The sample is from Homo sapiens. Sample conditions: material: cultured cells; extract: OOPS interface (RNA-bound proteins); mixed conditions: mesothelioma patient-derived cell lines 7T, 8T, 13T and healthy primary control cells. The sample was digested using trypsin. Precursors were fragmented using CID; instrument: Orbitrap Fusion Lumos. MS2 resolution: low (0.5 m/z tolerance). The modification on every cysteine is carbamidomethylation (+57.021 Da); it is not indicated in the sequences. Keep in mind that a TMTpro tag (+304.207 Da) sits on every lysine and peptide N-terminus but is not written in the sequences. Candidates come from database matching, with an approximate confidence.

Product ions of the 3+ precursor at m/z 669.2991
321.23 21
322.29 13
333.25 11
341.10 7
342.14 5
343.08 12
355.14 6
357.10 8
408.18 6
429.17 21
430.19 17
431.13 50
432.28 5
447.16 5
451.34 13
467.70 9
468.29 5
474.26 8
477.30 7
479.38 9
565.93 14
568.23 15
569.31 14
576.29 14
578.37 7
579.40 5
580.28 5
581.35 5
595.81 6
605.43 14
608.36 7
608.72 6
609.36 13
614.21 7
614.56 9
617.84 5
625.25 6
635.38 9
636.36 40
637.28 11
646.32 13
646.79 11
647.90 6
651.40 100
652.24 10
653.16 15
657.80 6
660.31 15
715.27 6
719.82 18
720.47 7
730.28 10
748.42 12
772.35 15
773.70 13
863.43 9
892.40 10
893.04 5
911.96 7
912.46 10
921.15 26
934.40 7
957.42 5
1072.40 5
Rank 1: SQDIDADGQGFCQGGF, probability 90%
Modifications: only the fixed ones | Chemical formula: C78[13C]7H125N21[15N]2O31S | Calculated mass: 2004.8808 Da | Precursor error: -2.7 ppm | Explained intensity: 21% | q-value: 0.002 | Species: Homo sapiens | Measured neutral mass: 2004.875 Da | Termini: one end was not made by the enzyme | Residues whose order the peaks leave open: S1-D3, G8-Q9, Q13-G14
Annotation: 408.18 y(4), 568.23 y(5), 617.84 b(9)²⁺, 635.38 b(3), 646.32 b(10)²⁺, 715.27 y(6), 719.82 b(11)²⁺, 748.42 b(4), 772.35 y(7), 863.43 b(5), 892.40 b(14)²⁺, 911.96 b(15)-H2O²⁺, 921.15 b(15)²⁺, 934.40 b(6), 957.42 y(9), 1072.40 y(10)